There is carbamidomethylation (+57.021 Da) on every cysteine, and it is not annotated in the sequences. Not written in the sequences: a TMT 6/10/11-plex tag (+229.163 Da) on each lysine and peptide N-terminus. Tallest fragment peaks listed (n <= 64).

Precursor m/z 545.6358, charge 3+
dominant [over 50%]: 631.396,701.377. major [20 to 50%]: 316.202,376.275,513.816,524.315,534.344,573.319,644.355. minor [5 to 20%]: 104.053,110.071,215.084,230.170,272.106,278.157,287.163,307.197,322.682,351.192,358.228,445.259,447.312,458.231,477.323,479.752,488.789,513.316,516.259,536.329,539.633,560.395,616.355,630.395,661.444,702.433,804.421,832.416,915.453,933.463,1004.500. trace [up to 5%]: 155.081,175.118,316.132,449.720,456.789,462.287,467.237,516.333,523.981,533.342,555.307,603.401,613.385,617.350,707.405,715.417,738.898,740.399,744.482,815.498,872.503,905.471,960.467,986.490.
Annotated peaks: y1 376.28 | y2 477.32 | y3 534.34 | y4 631.40 | y4++ 316.20 | y5 702.43 | b2 358.23 | b3 445.26 | b4 573.32 | b5 644.36 | b6 701.38 | b7 832.42 | b8 933.46 | b9 1004.50 | y3-H2O 516.33 | y4-H2O 613.39 | y4-H2O++ 307.20 | b4-H2O 555.31 | b8-H2O 915.45 | b9-H2O 986.49 | a7 804.42 | a8 905.47 | p-H2O+++ 539.63 | internal PG 155.08 | M immonium 104.05 | intact tag 230.17
Rank 1: GASQAGMTAPGTK [99%]
Chemical formula: C63[13C]8H121N17[15N]2O22S
Monoisotopic mass: 1633.8863 Da
Precursor mass error: -0.5 ppm
Explained intensity: 59%
Cleavages seen: 11 of 12
From protein: Calponin (CNN1, A0ABI7ZW27)
Organism: Felis catus

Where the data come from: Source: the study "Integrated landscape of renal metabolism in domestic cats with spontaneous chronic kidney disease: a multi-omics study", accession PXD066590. Species of origin: Felis catus. The sample: material: kidney medulla. The protein sample was treated with trypsin for digestion. Instrument: Orbitrap Fusion Lumos.